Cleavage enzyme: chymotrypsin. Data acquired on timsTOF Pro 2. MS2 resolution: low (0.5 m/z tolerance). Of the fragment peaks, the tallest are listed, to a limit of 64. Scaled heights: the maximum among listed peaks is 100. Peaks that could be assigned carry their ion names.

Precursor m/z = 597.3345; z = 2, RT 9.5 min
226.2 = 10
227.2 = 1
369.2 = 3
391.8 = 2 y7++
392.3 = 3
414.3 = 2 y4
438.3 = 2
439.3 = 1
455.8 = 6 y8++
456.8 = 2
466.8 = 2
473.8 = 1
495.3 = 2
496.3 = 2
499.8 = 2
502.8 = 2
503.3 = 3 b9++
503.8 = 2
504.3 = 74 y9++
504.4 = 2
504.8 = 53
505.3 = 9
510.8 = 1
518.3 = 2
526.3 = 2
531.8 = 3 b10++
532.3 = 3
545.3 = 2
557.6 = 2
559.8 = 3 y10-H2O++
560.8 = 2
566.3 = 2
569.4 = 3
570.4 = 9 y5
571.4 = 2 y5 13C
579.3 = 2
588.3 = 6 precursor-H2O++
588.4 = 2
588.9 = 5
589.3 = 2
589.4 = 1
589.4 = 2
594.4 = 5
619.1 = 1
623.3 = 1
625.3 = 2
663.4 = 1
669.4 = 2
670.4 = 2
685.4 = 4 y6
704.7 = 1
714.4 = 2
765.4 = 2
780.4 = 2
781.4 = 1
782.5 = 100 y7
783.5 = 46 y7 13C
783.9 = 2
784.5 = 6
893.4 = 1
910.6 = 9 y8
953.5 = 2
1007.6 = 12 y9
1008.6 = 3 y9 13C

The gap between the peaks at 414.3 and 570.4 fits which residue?
A difference of 156.1 is observed; it matches arginine (R), residue mass 156.1.

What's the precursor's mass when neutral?
It comes to 1192.654 Da, via (m/z − 1.00728) × 2.

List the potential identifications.
GEPKPDRPKGL
Match confidence: confident
Not ruled out: n/a

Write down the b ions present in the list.
b9 and b10.

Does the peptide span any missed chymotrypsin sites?
None were missed.

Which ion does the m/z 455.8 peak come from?
The m/z 455.8 peak is y8++, meaning the last 8 residues (KPDRPKGL), charge 2+.